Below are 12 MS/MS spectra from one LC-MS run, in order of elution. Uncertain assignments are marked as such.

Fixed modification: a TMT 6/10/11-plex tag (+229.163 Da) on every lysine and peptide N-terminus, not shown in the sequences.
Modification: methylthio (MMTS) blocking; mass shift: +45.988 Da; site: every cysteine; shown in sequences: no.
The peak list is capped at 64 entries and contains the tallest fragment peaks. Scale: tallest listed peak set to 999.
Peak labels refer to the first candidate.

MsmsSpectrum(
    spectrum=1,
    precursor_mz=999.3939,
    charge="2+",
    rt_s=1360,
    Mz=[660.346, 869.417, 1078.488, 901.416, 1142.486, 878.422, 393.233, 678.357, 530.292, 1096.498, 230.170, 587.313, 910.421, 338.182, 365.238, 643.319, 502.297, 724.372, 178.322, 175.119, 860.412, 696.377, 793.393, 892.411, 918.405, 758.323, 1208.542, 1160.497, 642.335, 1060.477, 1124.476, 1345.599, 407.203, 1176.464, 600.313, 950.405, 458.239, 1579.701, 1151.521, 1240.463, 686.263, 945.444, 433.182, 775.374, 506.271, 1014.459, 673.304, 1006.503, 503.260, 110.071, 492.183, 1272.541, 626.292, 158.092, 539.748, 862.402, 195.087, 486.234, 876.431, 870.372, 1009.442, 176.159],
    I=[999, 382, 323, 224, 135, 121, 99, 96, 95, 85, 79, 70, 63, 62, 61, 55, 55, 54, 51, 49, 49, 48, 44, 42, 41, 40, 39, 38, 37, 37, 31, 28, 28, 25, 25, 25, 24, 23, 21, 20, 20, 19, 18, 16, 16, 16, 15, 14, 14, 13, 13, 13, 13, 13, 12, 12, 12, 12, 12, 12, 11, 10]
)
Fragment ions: 110.071 = imm H | 158.092 = y1-NH3 | 175.119 = y1 | 195.087 = internal HG | 230.170 = cleaved tag | 338.182 = y2 | 365.238 = a1 | 393.233 = b1 | 407.203 = y3-H3PO4 | 502.297 = a2 | 506.271 = y4-H3PO4 | 530.292 = b2 | 587.313 = b3 | 660.346 = y6-H3PO4 | 696.377 = a4 | 724.372 = b4 | 758.323 = y6 | 775.374 = y7-H3PO4 | 793.393 = b5-H3PO4 | 862.402 = y8-H3PO4 | 950.405 = parent-H3PO4++ | 1009.442 = y9-H3PO4 | 1142.486 = b8-H3PO4 | 1176.464 = b8-CH4SO | 1240.463 = b8
Possible sequences:
  YHGHS(ph)M(ox)SDPGVS(ph)YR (near certain, 99%)
Mods: phosphorylation on S5, oxidation on M6 and phosphorylation on S12
Elemental formula: C76[13C]4H119N22[15N]O31P2S
Measured neutral mass: 1996.773 Da
Order taken from the database: S5-D8, P9-S12

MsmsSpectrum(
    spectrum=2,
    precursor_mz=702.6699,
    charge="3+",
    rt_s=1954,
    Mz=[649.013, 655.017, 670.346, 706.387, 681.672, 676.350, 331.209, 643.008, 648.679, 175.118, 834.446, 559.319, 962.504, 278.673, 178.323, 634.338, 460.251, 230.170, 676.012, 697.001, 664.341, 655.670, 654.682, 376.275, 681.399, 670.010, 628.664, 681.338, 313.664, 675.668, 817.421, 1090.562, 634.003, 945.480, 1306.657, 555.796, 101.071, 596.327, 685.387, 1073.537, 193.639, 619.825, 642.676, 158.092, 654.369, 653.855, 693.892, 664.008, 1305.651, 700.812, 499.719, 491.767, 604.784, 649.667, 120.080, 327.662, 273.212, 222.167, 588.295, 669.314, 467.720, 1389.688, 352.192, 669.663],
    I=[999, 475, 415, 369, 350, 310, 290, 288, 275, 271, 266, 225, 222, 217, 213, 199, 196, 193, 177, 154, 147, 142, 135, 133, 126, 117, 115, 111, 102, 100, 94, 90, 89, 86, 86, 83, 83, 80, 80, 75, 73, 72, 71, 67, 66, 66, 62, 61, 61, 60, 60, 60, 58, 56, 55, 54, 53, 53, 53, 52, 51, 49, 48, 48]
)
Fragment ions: 101.071 = imm Q | 120.080 = imm F | 158.092 = y1-NH3 | 175.118 = y1 | 193.639 = b1++ | 230.170 = cleaved tag | 278.673 = b3-H3PO4++ | 327.662 = b3++ | 331.209 = y3 | 352.192 = b4-H3PO4++ | 460.251 = y4 | 499.719 = b7-H2O++ | 559.319 = y5 | 670.010 = parent-H3PO4+++ | 681.338 = parent-CH4SO+++ | 697.001 = parent-NH3+++ | 700.812 = b10++ | 706.387 = y6 | 817.421 = b6-H3PO4 | 834.446 = y7 | 945.480 = y8-NH3 | 962.504 = y8 | 1073.537 = y9-NH3 | 1090.562 = y9 | 1305.651 = y12 | 1306.657 = y12 isotope
Possible sequences:
  RTS(ph)M(ox)GGTQQQFVEGVR (likely, 75%)
  RT(ph)SM(ox)GGTQQQFVEGVR (long shot, 25%)
Measured neutral mass: 2104.988 Da

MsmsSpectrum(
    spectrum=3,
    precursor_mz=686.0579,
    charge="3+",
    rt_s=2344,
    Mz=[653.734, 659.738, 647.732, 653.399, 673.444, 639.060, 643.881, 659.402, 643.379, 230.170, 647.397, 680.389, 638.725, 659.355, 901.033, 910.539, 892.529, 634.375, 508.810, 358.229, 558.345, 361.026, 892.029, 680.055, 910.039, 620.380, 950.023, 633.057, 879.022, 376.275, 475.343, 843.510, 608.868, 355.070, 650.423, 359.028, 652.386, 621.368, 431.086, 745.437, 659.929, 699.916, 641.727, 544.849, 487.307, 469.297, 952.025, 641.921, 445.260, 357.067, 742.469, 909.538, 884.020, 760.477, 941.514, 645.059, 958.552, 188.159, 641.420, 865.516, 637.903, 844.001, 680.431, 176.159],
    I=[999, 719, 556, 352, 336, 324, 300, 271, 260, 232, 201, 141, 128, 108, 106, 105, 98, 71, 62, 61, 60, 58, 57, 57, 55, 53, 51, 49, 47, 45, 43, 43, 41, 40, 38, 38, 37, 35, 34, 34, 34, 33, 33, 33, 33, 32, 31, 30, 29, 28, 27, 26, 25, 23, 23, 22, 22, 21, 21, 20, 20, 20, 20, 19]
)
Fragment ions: 230.170 = cleaved tag | 358.229 = b1 | 445.260 = b2 | 475.343 = y2 | 508.810 = b5++ | 558.345 = b6++ | 608.868 = b7++ | 643.379 = b8-H3PO4++ | 643.881 = b8-H3PO4++ isotope | 650.423 = y8-H3PO4++ | 653.399 = parent-H3PO4+++ | 659.355 = b4 | 673.444 = y4 | 680.055 = parent-H2O+++ | 680.389 = parent-NH3+++ | 742.469 = y5-H3PO4 | 843.510 = y6-H3PO4
Possible sequences:
  QSVDKVTS(ph)PTKV (very likely, 85%)
  QSVDKVT(ph)SPTKV (long shot, 15%)
Mods: phosphorylation on S8
Elemental formula: C79[13C]12H158N18[15N]3O29P
Measured neutral mass: 2055.152 Da
Order taken from the database: V3-D4, P9-T10, K11-V12

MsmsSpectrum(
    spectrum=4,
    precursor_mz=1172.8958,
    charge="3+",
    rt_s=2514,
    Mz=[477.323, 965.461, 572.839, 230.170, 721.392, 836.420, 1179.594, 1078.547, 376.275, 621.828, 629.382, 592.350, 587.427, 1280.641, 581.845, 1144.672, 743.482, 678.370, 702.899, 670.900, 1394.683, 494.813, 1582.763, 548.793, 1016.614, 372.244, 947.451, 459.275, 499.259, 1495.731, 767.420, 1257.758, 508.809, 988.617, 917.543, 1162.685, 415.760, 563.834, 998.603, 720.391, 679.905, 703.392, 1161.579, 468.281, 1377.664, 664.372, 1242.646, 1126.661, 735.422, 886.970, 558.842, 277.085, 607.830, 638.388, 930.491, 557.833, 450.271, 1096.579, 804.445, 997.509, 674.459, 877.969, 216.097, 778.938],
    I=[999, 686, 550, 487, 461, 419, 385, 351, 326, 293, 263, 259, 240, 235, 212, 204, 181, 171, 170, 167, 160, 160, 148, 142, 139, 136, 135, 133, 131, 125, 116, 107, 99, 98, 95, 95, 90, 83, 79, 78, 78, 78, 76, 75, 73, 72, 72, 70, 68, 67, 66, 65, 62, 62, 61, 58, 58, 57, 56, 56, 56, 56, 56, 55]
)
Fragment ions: 216.097 = internal TN | 230.170 = cleaved tag | 277.085 = internal M(ox)E | 372.244 = b3-H3PO4++ | 376.275 = y1 | 415.760 = b4-H3PO4++ | 459.275 = b5-H3PO4++ | 477.323 = y2 | 499.259 = b5-H2O++ | 508.809 = b6-H3PO4++ | 548.793 = b6-H2O++ | 572.839 = b7-H3PO4++ | 587.427 = b1 | 592.350 = y3 | 621.828 = b7++ | 629.382 = b8-H3PO4++ | 674.459 = b2 | 678.370 = b8++ | 702.899 = b9-H3PO4++ | 721.392 = y4 | 743.482 = b3-H3PO4 | 767.420 = b10-H3PO4++ | 836.420 = y5 | 917.543 = b5-H3PO4 | 947.451 = y6-H2O | 965.461 = y6 | 997.509 = b5-H2O | 1016.614 = b6-H3PO4 | 1078.547 = y7 | 1096.579 = b6-H2O | 1144.672 = b7-H3PO4 | 1161.579 = y8-H2O | 1179.594 = y8 | 1242.646 = b7 | 1257.758 = b8-H3PO4 | 1280.641 = y9 | 1377.664 = y10-NH3 | 1394.683 = y10 | 1495.731 = y11 | 1582.763 = y12
Possible sequences:
  KSS(ph)SSVQLM(ox)ESSESTNTTIEDEDTK (very likely, 90%)
  KS(ph)SSSVQLM(ox)ESSESTNTTIEDEDTK (long shot, 5%)
Mods: phosphorylation on S3 and oxidation on M9
Elemental formula: C132[13C]12H242N32[15N]3O61PS
Measured neutral mass: 3515.666 Da
Order taken from the database: S3-Q7, M9-E13

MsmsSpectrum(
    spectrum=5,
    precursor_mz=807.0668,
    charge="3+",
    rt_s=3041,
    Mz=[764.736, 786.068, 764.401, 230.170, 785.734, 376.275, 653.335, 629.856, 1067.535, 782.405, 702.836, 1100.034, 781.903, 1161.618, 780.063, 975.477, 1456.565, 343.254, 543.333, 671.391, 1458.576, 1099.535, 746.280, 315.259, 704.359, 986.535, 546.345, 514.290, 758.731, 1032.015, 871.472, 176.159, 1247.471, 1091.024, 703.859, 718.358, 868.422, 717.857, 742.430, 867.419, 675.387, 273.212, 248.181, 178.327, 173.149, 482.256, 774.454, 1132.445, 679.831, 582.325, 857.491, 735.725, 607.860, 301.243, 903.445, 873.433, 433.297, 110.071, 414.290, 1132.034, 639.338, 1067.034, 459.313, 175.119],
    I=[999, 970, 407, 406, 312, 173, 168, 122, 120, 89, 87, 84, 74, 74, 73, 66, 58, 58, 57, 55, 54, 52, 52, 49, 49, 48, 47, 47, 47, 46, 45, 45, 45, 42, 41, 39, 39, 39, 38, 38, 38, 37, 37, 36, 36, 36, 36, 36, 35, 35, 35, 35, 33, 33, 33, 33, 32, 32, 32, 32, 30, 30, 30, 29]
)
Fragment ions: 230.170 = cleaved tag | 315.259 = a1 | 343.254 = b1 | 376.275 = y1 | 414.290 = b2 | 459.313 = y2-CH4SO | 514.290 = b7++ | 543.333 = b3 | 546.345 = y3-CH4SO | 653.335 = b9++ | 671.391 = b4 | 675.387 = y4-CH4SO | 717.857 = b10++ | 718.358 = b10++ isotope | 742.430 = b5 | 774.454 = y5-CH4SO | 785.734 = parent-CH4SO+++ | 871.472 = b6
Possible sequences:
  LAEQAERYDEM(ox)VESM(ox)K (very likely, 90%)
Mods: oxidation on M11 and oxidation on M15
Elemental formula: C96[13C]8H169N23[15N]2O36S2
Measured neutral mass: 2418.179 Da
Order taken from the database: Y8-D9, M11-M15

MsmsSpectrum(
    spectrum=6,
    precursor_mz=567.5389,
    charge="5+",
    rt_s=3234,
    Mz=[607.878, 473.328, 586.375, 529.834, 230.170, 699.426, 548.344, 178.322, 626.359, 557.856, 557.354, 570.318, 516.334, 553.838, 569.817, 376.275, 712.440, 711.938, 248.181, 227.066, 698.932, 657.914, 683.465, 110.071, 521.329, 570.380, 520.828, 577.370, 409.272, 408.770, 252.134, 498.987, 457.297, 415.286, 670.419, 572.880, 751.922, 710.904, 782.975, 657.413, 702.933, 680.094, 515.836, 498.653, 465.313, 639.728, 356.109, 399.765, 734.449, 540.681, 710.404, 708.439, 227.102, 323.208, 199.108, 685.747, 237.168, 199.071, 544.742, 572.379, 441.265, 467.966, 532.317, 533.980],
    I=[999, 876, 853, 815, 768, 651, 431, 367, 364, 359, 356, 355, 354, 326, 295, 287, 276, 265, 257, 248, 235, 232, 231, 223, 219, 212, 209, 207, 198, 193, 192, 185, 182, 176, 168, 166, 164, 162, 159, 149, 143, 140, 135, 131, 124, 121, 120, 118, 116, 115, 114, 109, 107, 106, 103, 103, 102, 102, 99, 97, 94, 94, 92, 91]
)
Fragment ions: 199.108 = internal PE-CO | 227.102 = internal PE | 230.170 = cleaved tag | 237.168 = y2++ | 376.275 = y1 | 399.765 = b4-H2O++ | 408.770 = b4++ | 409.272 = b4++ isotope | 415.286 = internal GK | 441.265 = b3-H2O | 465.313 = b5++ | 473.328 = y2 | 516.334 = internal GTK | 520.828 = b6-H2O++ | 521.329 = b6-H2O++ isotope | 529.834 = b6++ | 548.344 = y6-H2O++ | 557.354 = y6++ | 557.856 = y6++ isotope | 577.370 = b7-H2O++ | 586.375 = b7++ | 607.878 = y7++ | 657.413 = y8++ | 657.914 = y8++ isotope | 670.419 = b9++ | 698.932 = y9-H3PO4++ | 699.426 = y4 | 711.938 = b10-H3PO4++ | 712.440 = b10-H3PO4++ isotope | 734.449 = y10-H3PO4++ | 751.922 = b10-H2O++ | 782.975 = y11-H3PO4++
Possible sequences:
  AGTKIELPAT(ph)VTGKPEPK (very likely, 90%)
  AGT(ph)KIELPATVTGKPEPK (long shot, 5%)
Mods: phosphorylation on T10
Elemental formula: C114[13C]16H222N25[15N]4O37P
Measured neutral mass: 2832.658 Da
Order taken from the database: A1-K4, P8-A9, G13-K14, P15-E16

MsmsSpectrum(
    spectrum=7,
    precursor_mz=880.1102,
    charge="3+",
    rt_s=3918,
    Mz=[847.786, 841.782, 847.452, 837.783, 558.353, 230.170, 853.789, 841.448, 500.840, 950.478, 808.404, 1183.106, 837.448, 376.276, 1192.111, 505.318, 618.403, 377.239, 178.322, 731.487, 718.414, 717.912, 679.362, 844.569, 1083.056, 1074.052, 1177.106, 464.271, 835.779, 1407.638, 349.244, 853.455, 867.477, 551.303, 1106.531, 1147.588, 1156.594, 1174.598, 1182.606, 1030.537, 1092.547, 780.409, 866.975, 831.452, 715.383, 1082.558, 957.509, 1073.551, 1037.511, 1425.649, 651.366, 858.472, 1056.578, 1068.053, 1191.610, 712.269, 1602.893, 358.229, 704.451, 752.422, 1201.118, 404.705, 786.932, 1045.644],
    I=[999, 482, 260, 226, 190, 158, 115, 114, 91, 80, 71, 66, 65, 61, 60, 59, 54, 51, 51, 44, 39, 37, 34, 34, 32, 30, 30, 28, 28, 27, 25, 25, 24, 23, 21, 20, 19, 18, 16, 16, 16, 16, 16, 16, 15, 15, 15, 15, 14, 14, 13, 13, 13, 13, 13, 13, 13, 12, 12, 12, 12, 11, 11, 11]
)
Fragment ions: 230.170 = cleaved tag | 349.244 = a1 | 376.276 = y1 | 377.239 = b1 | 464.271 = b2 | 500.840 = y6++ | 505.318 = y2 | 551.303 = b3 | 558.353 = y7++ | 618.403 = y3 | 651.366 = a4 | 679.362 = b4 | 717.912 = y10++ | 718.414 = y10++ isotope | 731.487 = y4 | 752.422 = y11-H3PO4++ | 780.409 = a5 | 808.404 = b5 | 831.452 = y13-H3PO4++ | 844.569 = y5 | 847.452 = parent-H3PO4+++ | 866.975 = y14-H3PO4++ | 867.477 = y14-H3PO4++ isotope | 950.478 = b7 | 1037.511 = b8 | 1082.558 = y18-H3PO4++ | 1083.056 = y18-H3PO4++ isotope | 1106.531 = b9-H3PO4 | 1425.649 = b12-H3PO4
Possible sequences:
  FSSQEAASS(ph)FGDDRLLIEK (near certain, 98%)
Mods: phosphorylation on S9
Elemental formula: C107[13C]8H183N26[15N]2O40P
Measured neutral mass: 2637.309 Da
Order taken from the database: F10-D12
Likely also present: QLEDELVSLQK, charge 2, m/z 880.51; its peaks: 704.451 = y4 | 715.383 = b4 | 957.509 = b6 | 1045.644 = y7 | 1056.578 = b7

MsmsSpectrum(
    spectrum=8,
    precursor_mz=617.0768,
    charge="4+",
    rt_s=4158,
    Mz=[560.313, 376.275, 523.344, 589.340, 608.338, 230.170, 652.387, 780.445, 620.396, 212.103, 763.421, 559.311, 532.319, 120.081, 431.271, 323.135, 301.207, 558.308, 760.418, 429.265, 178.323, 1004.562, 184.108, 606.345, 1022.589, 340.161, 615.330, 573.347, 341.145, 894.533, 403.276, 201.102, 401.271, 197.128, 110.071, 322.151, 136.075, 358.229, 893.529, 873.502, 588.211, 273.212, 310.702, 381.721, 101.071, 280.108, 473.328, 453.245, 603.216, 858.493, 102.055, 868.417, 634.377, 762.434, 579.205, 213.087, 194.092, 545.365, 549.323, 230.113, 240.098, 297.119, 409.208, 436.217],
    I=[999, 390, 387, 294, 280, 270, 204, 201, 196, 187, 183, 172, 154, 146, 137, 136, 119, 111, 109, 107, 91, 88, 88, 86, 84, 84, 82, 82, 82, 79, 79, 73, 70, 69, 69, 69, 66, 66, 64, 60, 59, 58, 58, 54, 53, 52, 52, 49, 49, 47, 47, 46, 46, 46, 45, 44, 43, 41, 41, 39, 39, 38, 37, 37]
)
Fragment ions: 120.081 = imm F | 136.075 = imm Y | 212.103 = internal GPG | 230.170 = cleaved tag | 310.702 = y3++ | 376.275 = y1 | 523.344 = y2 | 549.323 = b3 | 606.345 = b4 | 620.396 = y3 | 760.418 = b6 | 873.502 = b7
Possible sequences:
  YGVGPGITSAS(ph)VVANYPFK (long shot, 25%)
  YGVGPGITS(ph)ASVVANYPFK (long shot, 25%)
  YGVGPGITSASVVANY(ph)PFK (long shot, 20%)
  YGVGPGIT(ph)SASVVANYPFK (long shot, 15%)
Measured neutral mass: 2464.278 Da

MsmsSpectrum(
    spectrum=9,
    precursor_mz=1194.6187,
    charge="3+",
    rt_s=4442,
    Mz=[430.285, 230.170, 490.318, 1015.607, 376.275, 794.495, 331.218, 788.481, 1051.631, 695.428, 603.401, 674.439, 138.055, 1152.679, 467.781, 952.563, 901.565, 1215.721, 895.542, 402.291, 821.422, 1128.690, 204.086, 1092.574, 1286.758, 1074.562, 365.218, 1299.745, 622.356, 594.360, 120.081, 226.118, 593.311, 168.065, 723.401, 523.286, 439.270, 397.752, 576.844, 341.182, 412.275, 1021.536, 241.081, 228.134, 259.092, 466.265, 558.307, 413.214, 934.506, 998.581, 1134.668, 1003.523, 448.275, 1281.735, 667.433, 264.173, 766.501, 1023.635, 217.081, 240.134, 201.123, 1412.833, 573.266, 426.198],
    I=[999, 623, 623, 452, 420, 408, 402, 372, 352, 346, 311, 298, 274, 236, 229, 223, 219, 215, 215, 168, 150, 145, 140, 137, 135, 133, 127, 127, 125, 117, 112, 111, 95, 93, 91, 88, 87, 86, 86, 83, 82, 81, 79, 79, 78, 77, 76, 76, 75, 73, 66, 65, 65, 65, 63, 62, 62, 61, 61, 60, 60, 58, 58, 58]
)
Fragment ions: 120.081 = imm F | 201.123 = internal VT | 228.134 = internal IN | 230.170 = cleaved tag | 241.081 = internal EE-H2O | 259.092 = internal EE | 331.218 = b1 | 365.218 = internal VPPA | 376.275 = y1 | 402.291 = a2 | 412.275 = b2-H2O | 413.214 = internal NLNA | 430.285 = b2 | 466.265 = internal PPAVT | 490.318 = y2 | 523.286 = internal PPAVTG | 603.401 = y3 | 667.433 = a5 | 674.439 = y4 | 695.428 = b5 | 766.501 = a6 | 788.481 = y5 | 794.495 = b6 | 895.542 = b7 | 901.565 = y6 | 952.563 = b8 | 998.581 = y7-NH3 | 1015.607 = y7 | 1023.635 = a9 | 1051.631 = b9 | 1128.690 = y8 | 1134.668 = b10-H2O | 1152.679 = b10 | 1215.721 = y9 | 1281.735 = b11-H2O | 1286.758 = y10 | 1299.745 = b11 | 1412.833 = b12
Possible sequences:
  TVPPAVTGVTFLSGGQS(ph)EEEASINLNAINK (toss-up, 50%)
  TVPPAVTGVTFLS(ph)GGQSEEEASINLNAINK (toss-up, 50%)
Measured neutral mass: 3580.834 Da

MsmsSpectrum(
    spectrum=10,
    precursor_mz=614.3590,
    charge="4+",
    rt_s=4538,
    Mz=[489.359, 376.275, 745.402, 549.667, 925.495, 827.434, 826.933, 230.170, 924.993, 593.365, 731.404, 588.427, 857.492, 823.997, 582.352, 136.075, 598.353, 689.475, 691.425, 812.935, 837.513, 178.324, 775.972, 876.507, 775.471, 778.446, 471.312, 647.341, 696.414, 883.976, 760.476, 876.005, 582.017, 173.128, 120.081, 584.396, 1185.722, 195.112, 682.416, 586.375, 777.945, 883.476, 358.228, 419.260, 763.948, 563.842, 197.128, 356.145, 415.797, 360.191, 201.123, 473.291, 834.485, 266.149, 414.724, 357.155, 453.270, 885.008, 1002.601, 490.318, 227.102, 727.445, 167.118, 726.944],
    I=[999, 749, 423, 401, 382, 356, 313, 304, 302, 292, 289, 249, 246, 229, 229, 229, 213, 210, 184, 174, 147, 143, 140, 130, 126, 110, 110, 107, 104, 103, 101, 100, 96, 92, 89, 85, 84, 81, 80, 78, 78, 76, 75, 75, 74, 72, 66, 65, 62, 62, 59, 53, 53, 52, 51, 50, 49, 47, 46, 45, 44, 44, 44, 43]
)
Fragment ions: 136.075 = imm Y | 173.128 = internal LS-CO | 197.128 = internal PV | 201.123 = internal LS | 230.170 = cleaved tag | 358.228 = b1 | 360.191 = internal PVY | 376.275 = y1 | 471.312 = b2 | 489.359 = y2 | 563.842 = b8++ | 584.396 = b3 | 588.427 = y3 | 598.353 = b9-H3PO4++ | 647.341 = b9++ | 689.475 = y4 | 696.414 = b11-H3PO4++ | 745.402 = b11++ | 777.945 = b12-H3PO4++ | 778.446 = b12-H3PO4++ isotope | 826.933 = b12++ | 827.434 = b12++ isotope | 834.485 = b13-H3PO4++ | 857.492 = b6 | 883.476 = b13++ | 883.976 = b13++ isotope | 885.008 = b14-H3PO4++ | 924.993 = b14-H2O++ | 925.495 = b14-H2O++ isotope
Possible sequences:
  QILSADLRS(ph)PVYLTVLK (near certain, 99%)
Mods: phosphorylation on S9
Elemental formula: C104[13C]8H191N24[15N]2O32P
Measured neutral mass: 2453.407 Da
Order taken from the database: S4-D6, L7-R8, P10-V11

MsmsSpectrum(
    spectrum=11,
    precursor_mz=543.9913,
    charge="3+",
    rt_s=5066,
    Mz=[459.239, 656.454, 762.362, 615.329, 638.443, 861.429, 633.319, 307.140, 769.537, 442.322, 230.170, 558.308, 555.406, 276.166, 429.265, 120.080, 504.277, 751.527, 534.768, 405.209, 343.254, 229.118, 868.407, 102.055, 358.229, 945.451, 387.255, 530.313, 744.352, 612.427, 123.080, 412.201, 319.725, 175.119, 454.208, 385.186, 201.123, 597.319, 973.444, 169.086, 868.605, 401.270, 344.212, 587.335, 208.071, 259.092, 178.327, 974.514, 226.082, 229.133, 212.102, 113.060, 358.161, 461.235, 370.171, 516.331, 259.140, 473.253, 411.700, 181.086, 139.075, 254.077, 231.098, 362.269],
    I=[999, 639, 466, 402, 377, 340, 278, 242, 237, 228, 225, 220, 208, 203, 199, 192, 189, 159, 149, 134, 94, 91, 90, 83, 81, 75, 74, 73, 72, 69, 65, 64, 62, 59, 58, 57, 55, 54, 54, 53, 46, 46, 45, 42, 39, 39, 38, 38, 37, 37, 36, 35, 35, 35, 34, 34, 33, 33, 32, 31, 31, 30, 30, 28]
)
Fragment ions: 102.055 = imm E | 175.119 = y1 | 201.123 = internal VE-CO | 229.118 = internal VE | 230.170 = cleaved tag | 231.098 = internal ET | 259.092 = internal EE | 259.140 = y2-NH3 | 276.166 = y2 | 343.254 = b1 | 358.161 = internal VEE | 405.209 = y3 | 442.322 = b2 | 504.277 = y4 | 555.406 = b3 | 633.319 = y5 | 638.443 = b4-H2O | 656.454 = b4 | 744.352 = y6-H2O | 751.527 = b5-H2O | 762.362 = y6 | 769.537 = b5 | 861.429 = y7 | 868.605 = b6 | 974.514 = y8
Possible sequences:
  IVITIVEEVETR (near certain, 99%)
Mods: only the fixed ones
Elemental formula: C70[13C]4H129N16[15N]O23
Measured neutral mass: 1628.952 Da
Order taken from the database: none

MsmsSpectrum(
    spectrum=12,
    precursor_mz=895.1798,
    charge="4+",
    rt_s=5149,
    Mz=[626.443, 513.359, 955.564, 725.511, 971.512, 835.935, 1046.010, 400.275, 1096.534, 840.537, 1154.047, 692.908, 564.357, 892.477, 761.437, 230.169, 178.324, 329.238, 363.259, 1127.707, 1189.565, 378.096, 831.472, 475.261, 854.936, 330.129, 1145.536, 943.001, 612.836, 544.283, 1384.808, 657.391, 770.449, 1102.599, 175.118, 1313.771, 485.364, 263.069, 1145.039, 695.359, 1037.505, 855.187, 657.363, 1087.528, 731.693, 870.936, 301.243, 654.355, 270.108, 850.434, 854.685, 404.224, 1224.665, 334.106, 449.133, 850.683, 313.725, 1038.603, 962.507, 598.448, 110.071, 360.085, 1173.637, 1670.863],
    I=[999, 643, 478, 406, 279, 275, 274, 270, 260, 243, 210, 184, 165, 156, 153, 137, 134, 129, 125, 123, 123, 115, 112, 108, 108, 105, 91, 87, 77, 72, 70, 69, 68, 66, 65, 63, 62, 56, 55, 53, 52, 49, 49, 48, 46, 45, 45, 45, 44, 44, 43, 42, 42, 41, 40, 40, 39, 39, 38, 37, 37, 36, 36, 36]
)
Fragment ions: 110.071 = imm H | 175.118 = y1 | 230.169 = cleaved tag | 263.069 = internal DM(ox) | 301.243 = a1 | 329.238 = b1 | 330.129 = internal VDD | 334.106 = internal DM(ox)A | 378.096 = internal DDM(ox) | 400.275 = b2 | 404.224 = y4 | 449.133 = internal DDM(ox)A | 475.261 = y5 | 485.364 = a3 | 513.359 = b3 | 544.283 = y6-H3PO4 | 564.357 = y9-H3PO4++ | 598.448 = a4 | 626.443 = b4 | 657.363 = y7-H3PO4 | 657.391 = y11-H3PO4++ | 692.908 = y12-H3PO4++ | 725.511 = b5 | 761.437 = y13-H3PO4++ | 770.449 = y8-H3PO4 | 835.935 = y14-H3PO4++ | 840.537 = b6 | 892.477 = y15-H3PO4++ | 943.001 = y16-H3PO4++ | 955.564 = b7 | 971.512 = y17-H3PO4++ | 1038.603 = b8-CH4SO | 1046.010 = y18-H3PO4++ | 1096.534 = y19-H3PO4++ | 1102.599 = b8 | 1127.707 = y9-H3PO4 | 1154.047 = y20-H3PO4++ | 1173.637 = b9 | 1189.565 = y21-H3PO4++ | 1224.665 = b10-CH4SO | 1313.771 = y11-H3PO4 | 1384.808 = y12-H3PO4 | 1670.863 = y14-H3PO4
Possible sequences:
  VAILVDDM(ox)ADTCGTICHAADKLLS(ph)AGATR (near certain, 99%)
Mods: oxidation on M8 and phosphorylation on S24
Elemental formula: C140[13C]8H252N37[15N]2O50PS5
Measured neutral mass: 3576.690 Da
Order taken from the database: D10-S24, G26-T28

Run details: Origin (species): Mus musculus. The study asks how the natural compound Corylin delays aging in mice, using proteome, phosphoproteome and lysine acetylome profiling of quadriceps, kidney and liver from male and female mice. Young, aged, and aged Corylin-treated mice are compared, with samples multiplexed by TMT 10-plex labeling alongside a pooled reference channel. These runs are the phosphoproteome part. Recorded for this sample: strain: C57BL/6J; material: quadriceps muscle; extract: TiO2 phosphopeptide enrichment (acetyl-lysine flow-through); sex: female; mixed groups: young, aged, aged + Corylin, pooled reference. Protein cleavage by trypsin. Mass spectrometer used: Orbitrap Fusion Lumos.